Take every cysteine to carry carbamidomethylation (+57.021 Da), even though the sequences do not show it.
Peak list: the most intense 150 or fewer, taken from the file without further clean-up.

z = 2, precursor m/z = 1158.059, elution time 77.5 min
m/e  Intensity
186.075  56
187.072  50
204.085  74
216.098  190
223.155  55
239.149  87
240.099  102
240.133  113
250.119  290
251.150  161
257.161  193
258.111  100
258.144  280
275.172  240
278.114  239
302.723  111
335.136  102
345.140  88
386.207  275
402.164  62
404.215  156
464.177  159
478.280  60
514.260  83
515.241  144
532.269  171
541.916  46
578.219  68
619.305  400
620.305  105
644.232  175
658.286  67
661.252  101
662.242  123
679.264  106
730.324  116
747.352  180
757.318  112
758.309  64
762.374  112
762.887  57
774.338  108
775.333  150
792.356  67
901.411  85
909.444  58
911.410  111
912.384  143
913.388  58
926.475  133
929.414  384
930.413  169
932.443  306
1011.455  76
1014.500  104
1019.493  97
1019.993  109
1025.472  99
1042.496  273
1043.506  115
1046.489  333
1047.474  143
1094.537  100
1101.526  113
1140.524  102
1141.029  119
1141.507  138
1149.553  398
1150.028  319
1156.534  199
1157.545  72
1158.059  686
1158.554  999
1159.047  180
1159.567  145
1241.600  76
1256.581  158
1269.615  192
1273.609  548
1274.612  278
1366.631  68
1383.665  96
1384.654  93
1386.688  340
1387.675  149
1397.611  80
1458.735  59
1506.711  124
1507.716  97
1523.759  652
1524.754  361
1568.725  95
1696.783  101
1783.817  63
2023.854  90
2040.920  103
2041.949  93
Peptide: NYGENTIHININGQQSQEQK
Assignment confidence: 99%
Mods: none; Formula: C96H151N31O36; Explained intensity: 79%; Protein: Vitellogenin-6 (vit-6, P18948); Organism: Caenorhabditis elegans; Observed mass: 2314.103 Da; Stretches of unproven order: N1-Y2, N10-I11, G13-Q14, Q19-K20
Peak identities: 1158.554 = precursor++ iso1, 1158.059 = precursor++, 1523.759 = y13, 1273.609 = y11, 619.305 = y5, 1149.553 = precursor-NH3++, 929.414 = b8, 1524.754 = y13 iso1, 1386.688 = y12, 1046.489 = y9, 932.443 = y8, 250.119 = a2, 258.144 = y2-NH3, 1274.612 = y11 iso1, 386.207 = y3-H2O, 1042.496 = b9, 275.172 = y2, 278.114 = b2, 257.161 = y2-H2O, 1269.615 = b11, 216.098 = int. NT, 747.352 = y6, 1159.047 = precursor++ iso2, 532.269 = y4, 930.413 = b8 iso1, 251.150 = int. IH, 464.177 = b4, 1256.581 = y11-NH3, 404.215 = y3, 775.333 = b7-NH3, 515.241 = y4-NH3, 912.384 = b8-NH3, 926.475 = y16++, 1506.711 = y13-NH3, 662.242 = b6-NH3, 730.324 = y6-NH3, 1043.506 = b9 iso1, 762.374 = y13++, 911.410 = b8-H2O, 1019.993 = y18++ iso1, 774.338 = b7-H2O, 679.264 = b6, 620.305 = y5 iso1, 1014.500 = a9, 2040.920 = b18, 335.136 = b3, 1696.783 = b15, 661.252 = b6-H2O, 1025.472 = b9-NH3, 1019.493 = y18++, 1507.716 = y13-NH3 iso1, 1383.665 = b12, 1568.725 = b14, 345.140 = int. ENT, 901.411 = a8, 514.260 = y4-H2O, 578.219 = b5, 1366.631 = b12-NH3, 792.356 = b7, 1783.817 = b16, 402.164 = int. GENT, 913.388 = b8-NH3 iso1, 223.155 = int. IH-CO, 187.072 = int. GE

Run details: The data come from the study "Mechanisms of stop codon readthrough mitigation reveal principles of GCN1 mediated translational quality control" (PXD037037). Species in the dataset: Caenorhabditis elegans and Homo sapiens. The digest was prepared with trypsin. The spectra come from Q Exactive HF, and fragmentation was by HCD.